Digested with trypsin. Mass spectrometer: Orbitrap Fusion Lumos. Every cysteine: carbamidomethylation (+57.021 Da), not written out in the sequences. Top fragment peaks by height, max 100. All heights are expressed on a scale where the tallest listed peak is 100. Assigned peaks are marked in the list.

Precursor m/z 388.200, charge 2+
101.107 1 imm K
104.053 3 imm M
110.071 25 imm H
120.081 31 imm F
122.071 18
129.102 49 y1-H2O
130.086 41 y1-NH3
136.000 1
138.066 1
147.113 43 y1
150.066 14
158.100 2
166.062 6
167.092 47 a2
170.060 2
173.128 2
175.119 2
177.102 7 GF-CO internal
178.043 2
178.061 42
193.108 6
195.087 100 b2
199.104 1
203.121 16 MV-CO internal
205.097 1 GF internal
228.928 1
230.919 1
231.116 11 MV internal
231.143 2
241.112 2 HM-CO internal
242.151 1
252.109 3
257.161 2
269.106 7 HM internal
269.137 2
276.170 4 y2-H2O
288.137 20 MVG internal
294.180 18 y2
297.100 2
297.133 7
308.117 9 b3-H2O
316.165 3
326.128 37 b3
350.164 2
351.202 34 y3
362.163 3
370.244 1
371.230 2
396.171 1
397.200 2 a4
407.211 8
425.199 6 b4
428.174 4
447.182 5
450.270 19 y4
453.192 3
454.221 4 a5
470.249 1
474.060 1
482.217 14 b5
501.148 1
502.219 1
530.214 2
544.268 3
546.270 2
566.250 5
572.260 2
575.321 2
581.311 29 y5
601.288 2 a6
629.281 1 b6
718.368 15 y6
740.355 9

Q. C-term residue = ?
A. Residue: lysine (K).

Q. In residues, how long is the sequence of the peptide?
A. 7 residues.

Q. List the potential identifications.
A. GHMVGFK, high

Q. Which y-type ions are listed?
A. y1, y2, y3, y4, y5 and y6.

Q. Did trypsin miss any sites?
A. No.

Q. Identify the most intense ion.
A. It is b2 at m/z 195.087: the first 2 residues (GH), charge 1+.